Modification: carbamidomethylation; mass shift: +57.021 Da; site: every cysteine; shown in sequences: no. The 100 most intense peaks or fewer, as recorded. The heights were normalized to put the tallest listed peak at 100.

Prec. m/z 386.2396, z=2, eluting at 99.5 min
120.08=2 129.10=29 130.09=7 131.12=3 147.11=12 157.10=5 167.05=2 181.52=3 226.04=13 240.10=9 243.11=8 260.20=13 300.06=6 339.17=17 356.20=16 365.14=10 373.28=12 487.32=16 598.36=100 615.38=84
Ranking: {"GVQNLLK": "very strong, 99%"}
PTMs: none; Calculated monoisotopic mass: 770.4650 Da; Share of listed intensity explained: 82%; Backbone bonds with an ion: 5 of 6; Observed mass: 770.465 Da; Peptide ends: one end was not made by the enzyme; Residues the ladder does not order: G1-V2
Peak labels: 129.10 = a2, 130.09 = y1-NH3, 147.11 = y1, 157.10 = b2, 243.11 = internal QN, 260.20 = y2, 356.20 = internal QNL, 373.28 = y3, 487.32 = y4, 598.36 = y5-NH3, 615.38 = y5

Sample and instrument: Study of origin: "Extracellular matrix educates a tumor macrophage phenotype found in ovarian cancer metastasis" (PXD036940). The sample under study is from Homo sapiens. Protease: trypsin. What were the spectra measured on? Q Exactive.